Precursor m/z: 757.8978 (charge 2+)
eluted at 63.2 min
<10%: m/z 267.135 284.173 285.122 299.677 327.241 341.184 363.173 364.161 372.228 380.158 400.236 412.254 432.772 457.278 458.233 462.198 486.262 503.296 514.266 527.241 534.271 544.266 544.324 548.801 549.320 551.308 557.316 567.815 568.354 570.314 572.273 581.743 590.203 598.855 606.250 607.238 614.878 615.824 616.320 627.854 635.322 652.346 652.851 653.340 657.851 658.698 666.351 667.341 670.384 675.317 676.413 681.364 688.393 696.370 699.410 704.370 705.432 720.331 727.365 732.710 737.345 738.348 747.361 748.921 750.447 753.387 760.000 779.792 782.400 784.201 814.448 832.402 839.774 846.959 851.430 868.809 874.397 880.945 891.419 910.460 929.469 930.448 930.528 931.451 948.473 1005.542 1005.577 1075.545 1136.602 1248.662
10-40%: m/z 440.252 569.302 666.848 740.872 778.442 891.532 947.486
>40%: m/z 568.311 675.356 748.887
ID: SPVGVQPILNENTF
Chance of being right: 0.99
Mods: none
Chemical formula: C68H107N17O22
Theoretical neutral mass: 1513.7777 Da
Mass error: +2.2 ppm
Explained intensity: 38%
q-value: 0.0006
Species: Bos taurus
Neutral mass: 1513.781 Da
Cleavage: one end was not made by the enzyme
Fragment ions:
ion	m/z
y2	267.135
y6	737.345
y8	947.486
y9	1075.545
b4	341.184
b5	440.252
b6	568.311
b8	778.442
b9	891.532
b10	1005.577
b12	1248.662
y5-H2O	606.250
y5-NH3	607.238
y8-H2O	929.469
a5	412.254
parent-H2O^2	748.887

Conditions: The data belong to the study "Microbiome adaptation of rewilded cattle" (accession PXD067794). Sample origin: Bos taurus. The sample: material: feces; setting: rewilded free-ranging herd, forest and coastal foraging; extract: microbial cell protein, in-gel tryptic digest. Enzymatic digestion was performed using trypsin. Recorded on timsTOF Pro.